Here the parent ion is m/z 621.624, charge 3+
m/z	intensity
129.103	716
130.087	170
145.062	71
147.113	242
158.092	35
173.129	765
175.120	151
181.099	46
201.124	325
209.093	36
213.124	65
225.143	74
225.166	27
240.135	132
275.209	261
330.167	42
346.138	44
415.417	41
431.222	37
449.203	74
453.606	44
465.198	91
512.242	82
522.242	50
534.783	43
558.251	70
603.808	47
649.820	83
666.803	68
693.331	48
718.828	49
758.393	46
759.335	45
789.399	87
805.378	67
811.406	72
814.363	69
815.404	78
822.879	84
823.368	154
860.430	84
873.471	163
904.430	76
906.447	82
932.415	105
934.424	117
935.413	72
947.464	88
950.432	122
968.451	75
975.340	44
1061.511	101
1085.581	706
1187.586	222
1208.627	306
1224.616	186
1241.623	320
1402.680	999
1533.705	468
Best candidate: TVEPSSSNNSASNKNNGR
Assignment confidence: 99%
Mods: none; Elemental formula: C71H119N27O32; Monoisotopic mass: 1861.8514 Da; Share of listed intensity explained: 28%; Bonds covered: 8 of 17; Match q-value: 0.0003; Protein's organism: Saccharomyces cerevisiae; Precursor neutral mass: 1861.850 Da; Stretches of unproven order: T1-V2, S5-N8, S12-G17
Matched peaks:
y1-NH3 158.092
a2 173.129
y1 175.120
b2 201.124
b3 330.167
y13-NH3 2+ 666.803
y14 2+ 718.828
y7 789.399
y16-H2O 2+ 822.879
y16-NH3 2+ 823.368
y8 860.430
y9 947.464
y10 1061.511
y15 1533.705

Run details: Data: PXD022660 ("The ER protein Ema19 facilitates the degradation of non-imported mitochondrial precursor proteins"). The study's record names Chlamydomonas reinhardtii and Saccharomyces cerevisiae. Sample details: material: cell lysate; medium: full medium with 2% glucose; extract: GFP-Trap co-immunoprecipitation, on-bead tryptic digest. Digestion: trypsin. The spectra were recorded on Q Exactive HF. Note that fragments of known charge are reported as if singly charged.